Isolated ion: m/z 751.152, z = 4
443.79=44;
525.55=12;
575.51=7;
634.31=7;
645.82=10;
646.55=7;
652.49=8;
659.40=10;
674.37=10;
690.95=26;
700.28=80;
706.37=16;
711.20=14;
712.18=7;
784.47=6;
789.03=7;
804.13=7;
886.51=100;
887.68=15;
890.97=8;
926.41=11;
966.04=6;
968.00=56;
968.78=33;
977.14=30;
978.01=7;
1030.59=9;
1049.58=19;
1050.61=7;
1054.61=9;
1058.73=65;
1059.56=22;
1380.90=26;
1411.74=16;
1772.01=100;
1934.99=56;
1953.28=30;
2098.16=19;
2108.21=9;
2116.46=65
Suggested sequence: LTDLVKEYDLIVHQLATYPDVNNSIK
How sure: good
Modifications: none | Monoisotopic mass: 3000.5808 Da | Bonds covered: 6 of 25 | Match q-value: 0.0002 | Taxon: Mus musculus
Fragment matches: 886.51 is y8; 1058.73 is b18++; 2116.46 is b18; 968.00 is b17-H2O++; 443.79 is y8++; 977.14 is b17++; 1953.28 is b17; 1049.58 is y9; 2098.16 is b18-H2O; 706.37 is b18+++; 887.68 is y8 M+1; 525.55 is y9++; 926.41 is b16++; 674.37 is y6; 890.97 is b15++; 575.51 is y5; 1050.61 is y9 M+1

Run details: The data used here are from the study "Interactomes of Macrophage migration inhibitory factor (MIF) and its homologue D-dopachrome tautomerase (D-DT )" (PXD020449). Sample from Mus musculus. Streptavidin-agarose pull-down of biotin-tagged MIF or D-DT from cell lysates; SDS-PAGE, 12 gel slices per lane, tryptic in-gel digestion; LC-ESI-MS/MS on Q-TOF Ultima and LTQ Orbitrap XL; Mascot searches. Recorded for this sample: strain: NIH 3T3; material: fibroblast cell lysate; extract: streptavidin pull-down of biotinylated proteins, SDS-PAGE gel slices. Digestion of the proteins employed trypsin. Fragment masses are of low resolution, good to about 0.5 m/z.